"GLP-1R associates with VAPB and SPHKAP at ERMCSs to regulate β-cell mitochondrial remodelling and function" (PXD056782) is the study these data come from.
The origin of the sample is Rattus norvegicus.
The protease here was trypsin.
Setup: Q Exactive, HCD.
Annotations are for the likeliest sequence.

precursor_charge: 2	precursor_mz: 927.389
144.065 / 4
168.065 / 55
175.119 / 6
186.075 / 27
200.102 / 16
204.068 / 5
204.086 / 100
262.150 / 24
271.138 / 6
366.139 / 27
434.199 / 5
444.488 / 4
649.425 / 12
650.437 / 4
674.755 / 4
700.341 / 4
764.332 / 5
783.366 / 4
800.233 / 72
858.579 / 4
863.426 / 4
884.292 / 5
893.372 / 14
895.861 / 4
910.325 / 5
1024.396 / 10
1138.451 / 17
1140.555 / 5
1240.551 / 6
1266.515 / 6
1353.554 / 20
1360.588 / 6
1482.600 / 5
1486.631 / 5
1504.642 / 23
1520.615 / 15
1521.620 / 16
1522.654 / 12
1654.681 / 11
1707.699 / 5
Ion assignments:
175.119  y1
262.150  y2
434.199  y4
764.332  y7
893.372  y8
1138.451  y10
1266.515  y11
1353.554  y12
1482.600  y13
1654.681  y15
200.102  b2
271.138  b3
Suggested sequence: AQATESQNMENCLGDSR
ID confidence: very high, 99%
Mods: none | Intensity explained: 23% | Cleavages seen: 11 of 16 | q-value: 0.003 | Residues the ladder does not order: A1-Q2, N8-M9, N11-L13, G14-D15